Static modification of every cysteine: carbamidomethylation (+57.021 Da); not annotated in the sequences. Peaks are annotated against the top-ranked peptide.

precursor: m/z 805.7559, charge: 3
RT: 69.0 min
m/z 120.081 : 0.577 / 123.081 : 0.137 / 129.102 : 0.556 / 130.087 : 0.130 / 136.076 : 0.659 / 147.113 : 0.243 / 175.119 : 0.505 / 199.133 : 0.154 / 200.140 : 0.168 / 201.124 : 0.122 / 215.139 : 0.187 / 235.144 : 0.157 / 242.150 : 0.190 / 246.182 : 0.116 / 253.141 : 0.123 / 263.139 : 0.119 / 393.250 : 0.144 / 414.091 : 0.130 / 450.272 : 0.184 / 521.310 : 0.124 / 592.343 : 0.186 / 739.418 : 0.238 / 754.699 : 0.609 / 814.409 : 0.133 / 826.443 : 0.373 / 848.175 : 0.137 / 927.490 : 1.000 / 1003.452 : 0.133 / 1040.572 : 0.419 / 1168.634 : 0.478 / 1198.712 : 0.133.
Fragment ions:
m/z 120.081: Imm-F
m/z 129.102: y1-H2O+
m/z 130.087: y1-NH3+
m/z 136.076: Imm-Y
m/z 147.113: y1+
m/z 215.139: int. TL
m/z 235.144: a2+
m/z 242.150: int. LGA
m/z 246.182: y2+
m/z 263.139: b2+
m/z 393.250: y3+
m/z 450.272: y4+
m/z 521.310: y5+
m/z 592.343: y6+
m/z 739.418: y7+
m/z 826.443: y8+
m/z 927.490: y9+
m/z 1003.452: b11-H2O+
m/z 1040.572: y10+
m/z 1168.634: y12+
Putative IDs:
  VYNGAADAASTLLGAITSFAAGFVK | secure, 99%
Modified residues: none | Formula: C110H171N27O34 | Precursor error: -1.0 ppm | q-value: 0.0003 | Protein: Reduced folate transporter (SLC19A1, P41440) | Order taken from the database: V1-Y2, N3-L13, G14-A15

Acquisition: Peptides were generated by digestion with trypsin. Method used for fragmentation: HCD.